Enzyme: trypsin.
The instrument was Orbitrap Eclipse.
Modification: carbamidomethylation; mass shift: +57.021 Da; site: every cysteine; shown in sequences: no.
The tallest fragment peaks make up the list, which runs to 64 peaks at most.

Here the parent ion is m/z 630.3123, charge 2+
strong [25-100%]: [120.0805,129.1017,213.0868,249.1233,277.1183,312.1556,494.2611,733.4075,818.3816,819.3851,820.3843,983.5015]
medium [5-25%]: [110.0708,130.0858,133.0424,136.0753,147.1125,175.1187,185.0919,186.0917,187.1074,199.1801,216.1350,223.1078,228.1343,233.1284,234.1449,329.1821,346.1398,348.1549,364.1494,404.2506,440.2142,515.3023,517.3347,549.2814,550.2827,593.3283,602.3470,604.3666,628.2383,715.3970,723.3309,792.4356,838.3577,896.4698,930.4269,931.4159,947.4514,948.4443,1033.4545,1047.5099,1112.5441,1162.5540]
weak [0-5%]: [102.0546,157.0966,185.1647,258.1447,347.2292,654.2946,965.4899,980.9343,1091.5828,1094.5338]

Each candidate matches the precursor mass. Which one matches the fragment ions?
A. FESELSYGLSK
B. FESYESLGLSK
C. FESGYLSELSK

Choice B, FESYESLGLSK.

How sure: 99%
Marked peaks: 102.0546 is Imm-E | 120.0805 is Imm-F | 129.1017 is y1-18 | 130.0858 is y1-17 | 136.0753 is Imm-Y | 147.1125 is y1 | 216.1350 is y2-18 | 234.1449 is y2 | 249.1233 is a2 | 258.1447 is internal-SLG | 277.1183 is b2 | 346.1398 is b3-18 | 347.2292 is y3 | 364.1494 is b3 | 404.2506 is y4 | 517.3347 is y5 | 604.3666 is y6 | 715.3970 is y7-18 | 733.4075 is y7 | 838.3577 is b7-18 | 896.4698 is y8 | 965.4899 is y9-18 | 983.5015 is y9 | 1094.5338 is y10-18 | 1112.5441 is y10